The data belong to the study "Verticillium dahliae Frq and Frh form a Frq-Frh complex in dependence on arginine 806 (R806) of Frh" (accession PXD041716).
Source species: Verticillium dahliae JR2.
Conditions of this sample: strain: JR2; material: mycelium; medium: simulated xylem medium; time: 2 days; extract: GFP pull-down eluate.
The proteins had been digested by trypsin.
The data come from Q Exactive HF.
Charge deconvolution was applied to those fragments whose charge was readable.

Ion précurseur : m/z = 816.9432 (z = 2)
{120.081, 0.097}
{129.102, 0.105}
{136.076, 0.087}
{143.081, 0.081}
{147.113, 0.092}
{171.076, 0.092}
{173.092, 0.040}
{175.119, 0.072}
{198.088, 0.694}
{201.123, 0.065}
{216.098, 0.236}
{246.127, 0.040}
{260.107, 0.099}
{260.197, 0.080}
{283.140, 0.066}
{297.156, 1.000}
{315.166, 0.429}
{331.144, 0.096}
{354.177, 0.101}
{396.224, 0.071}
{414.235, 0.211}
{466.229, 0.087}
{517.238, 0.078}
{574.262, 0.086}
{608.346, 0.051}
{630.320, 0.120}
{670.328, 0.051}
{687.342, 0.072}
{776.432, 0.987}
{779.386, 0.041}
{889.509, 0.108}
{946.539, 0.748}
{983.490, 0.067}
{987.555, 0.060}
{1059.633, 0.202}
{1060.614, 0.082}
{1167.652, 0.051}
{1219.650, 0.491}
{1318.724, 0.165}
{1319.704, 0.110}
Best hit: [+57.0215]-GTVVC[+57.0215]IGLPANAYLK
Est. probability: 0.70
Fragment assignments: 129.102 is y(1)-18, 136.076 is immonium Y, 147.113 is y(1), 198.088 is b(2)-18, 201.123 is TV internal, 216.098 is b(2), 260.107 is VC[+57.0215] internal, 260.197 is y(2), 283.140 is PAN internal, 297.156 is b(3)-18, 315.166 is b(3), 331.144 is C[+57.0215]IG internal, 354.177 is PANA internal, 396.224 is b(4)-18, 414.235 is b(4), 517.238 is PANAY internal, 574.262 is b(5), 608.346 is y(5), 630.320 is PANAYL internal, 687.342 is b(6), 776.432 is y(7), 889.509 is y(8), 946.539 is y(9), 1059.633 is y(10), 1219.650 is y(11), 1318.724 is y(12)